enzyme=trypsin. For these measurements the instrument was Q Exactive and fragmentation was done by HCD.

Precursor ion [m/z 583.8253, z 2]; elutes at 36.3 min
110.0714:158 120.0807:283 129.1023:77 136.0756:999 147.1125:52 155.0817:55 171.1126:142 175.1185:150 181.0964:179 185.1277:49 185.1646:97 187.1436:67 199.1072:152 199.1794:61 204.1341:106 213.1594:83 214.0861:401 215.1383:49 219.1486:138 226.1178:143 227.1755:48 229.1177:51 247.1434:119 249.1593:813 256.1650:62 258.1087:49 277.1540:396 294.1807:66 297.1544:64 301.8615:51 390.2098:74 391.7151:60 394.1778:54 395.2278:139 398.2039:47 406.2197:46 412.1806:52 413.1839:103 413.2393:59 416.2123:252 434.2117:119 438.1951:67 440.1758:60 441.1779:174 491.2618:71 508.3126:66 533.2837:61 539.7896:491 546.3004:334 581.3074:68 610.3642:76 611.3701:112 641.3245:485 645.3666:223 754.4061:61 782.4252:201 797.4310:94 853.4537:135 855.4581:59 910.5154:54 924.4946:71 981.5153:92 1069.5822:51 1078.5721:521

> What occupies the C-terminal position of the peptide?
K, lysine.

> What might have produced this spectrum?
PTLTLPGAPDGK, 0.99

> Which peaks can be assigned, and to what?
y1-18 129.1023 | y1 147.1125 | a2 171.1126 | b2-18 181.0964 | b2 199.1072 | y2 204.1341 | b3-18 294.1807 | b4-18 395.2278 | y4-18 398.2039 | b4 413.2393 | y4 416.2123 | b5-18 508.3126 | y7 641.3245 | y8 754.4061 | y9 855.4581 | y11 1069.5822

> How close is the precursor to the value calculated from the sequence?
The computed m/z is 583.8244; the error is therefore +1.5 ppm.

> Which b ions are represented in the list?
b2 and b4.

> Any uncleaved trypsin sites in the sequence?
The peptide contains none.